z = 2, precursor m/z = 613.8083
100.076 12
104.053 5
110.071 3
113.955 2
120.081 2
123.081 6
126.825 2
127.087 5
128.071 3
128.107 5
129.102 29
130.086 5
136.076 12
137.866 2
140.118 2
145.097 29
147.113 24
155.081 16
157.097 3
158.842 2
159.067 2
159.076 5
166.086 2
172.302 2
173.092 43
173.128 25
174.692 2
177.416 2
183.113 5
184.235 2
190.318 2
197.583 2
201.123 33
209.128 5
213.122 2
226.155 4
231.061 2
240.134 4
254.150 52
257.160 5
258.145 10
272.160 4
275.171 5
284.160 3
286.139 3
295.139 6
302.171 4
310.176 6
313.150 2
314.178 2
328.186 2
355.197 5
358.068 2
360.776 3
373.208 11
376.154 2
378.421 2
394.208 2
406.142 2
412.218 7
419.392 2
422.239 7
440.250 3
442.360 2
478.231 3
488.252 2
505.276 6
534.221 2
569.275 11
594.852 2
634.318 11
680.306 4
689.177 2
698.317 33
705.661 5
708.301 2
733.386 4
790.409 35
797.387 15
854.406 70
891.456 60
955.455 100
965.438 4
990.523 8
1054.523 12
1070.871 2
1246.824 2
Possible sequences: {"ATVTGVEM[+15.9949]FQK": "99%"}
Modified residues: oxidation on M8 | Molecular formula: C53H87N13O18S | Monoisotopic mass: 1225.6013 Da | Matched intensity: 83% | Protein match: Elongation factor Tu (tuf, P74227) | Position in protein: 254-264 | Residues whose order the peaks leave open: A1-T2
Labelled peaks: 147.113 y1+, 275.171 y2+, 422.239 y3+, 569.275 y4+, 698.317 y5+, 797.387 y6+, 854.406 y7+, 955.455 y8+, 478.231 y8++, 1054.523 y9+, 173.092 b2+, 272.160 b3+, 373.208 b4+, 129.102 y1-H2O+, 130.086 y1-NH3+, 257.160 y2-H2O+, 258.145 y2-NH3+, 505.276 y4-CH4SO+, 634.318 y5-CH4SO+, 680.306 y5-H2O+, 733.386 y6-CH4SO+, 790.409 y7-CH4SO+, 891.456 y8-CH4SO+, 990.523 y9-CH4SO+, 155.081 b2-H2O+, 254.150 b3-H2O+, 355.197 b4-H2O+, 412.218 b5-H2O+, 145.097 a2+, 157.097 int(GV), 159.076 int(TG), 173.128 int(TV-CO), 183.113 int(TV-H2O), 201.123 int(TV), 284.160 int(TVT-H2O), 286.139 int(GVE), 302.171 int(TVT), 376.154 int(VEM[+15.9949]), 104.053 immonium M, 120.081 immonium F

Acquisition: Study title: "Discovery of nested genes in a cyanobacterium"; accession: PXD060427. This sample is of Synechocystis sp. PCC 6803 origin. The sample: strain: PCC 6803 wild type; material: cells; genotype: wild type carrying rhamnose-inducible FLAG-tagged protein plasmid; medium: CD medium, high-density cultivation; time: 24 h after rhamnose induction; extract: anti-FLAG co-immunoprecipitation eluate. The peptides result from digestion with trypsin. Acquired on Q Exactive HF. Processing: isotope clusters collapsed and converted to charge 1; other peaks left as measured.